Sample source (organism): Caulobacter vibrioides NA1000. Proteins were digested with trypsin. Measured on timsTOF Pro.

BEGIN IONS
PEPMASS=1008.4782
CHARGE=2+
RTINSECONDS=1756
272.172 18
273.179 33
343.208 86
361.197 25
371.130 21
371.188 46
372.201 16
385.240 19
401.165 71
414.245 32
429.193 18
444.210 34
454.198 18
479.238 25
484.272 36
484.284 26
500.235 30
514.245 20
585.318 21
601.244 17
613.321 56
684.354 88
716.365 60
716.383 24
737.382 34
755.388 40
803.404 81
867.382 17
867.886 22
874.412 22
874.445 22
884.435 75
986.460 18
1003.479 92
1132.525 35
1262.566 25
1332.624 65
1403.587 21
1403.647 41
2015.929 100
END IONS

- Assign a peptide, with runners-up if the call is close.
  VLAEAEAAEEEASSQSAAPR
How sure: 99%

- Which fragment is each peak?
  y2 at 272.17, y3 at 343.21, internal-AEAE at 401.17, y4 at 414.25, b5 at 484.27, b6 at 613.32, b7 at 684.35, y7 at 716.37, b8-H2O at 737.38, b8 at 755.39, y8 at 803.40, y9 at 874.45, b9 at 884.44, y10-NH3 at 986.46, y10 at 1003.48, y11 at 1132.53, y13 at 1332.62, y14 at 1403.65

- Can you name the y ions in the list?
  y2, y3, y4, y7, y8, y9, y10, y11, y13 and y14.

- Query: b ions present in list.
  b5, b6, b7, b8 and b9.

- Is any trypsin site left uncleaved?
  Count: 0.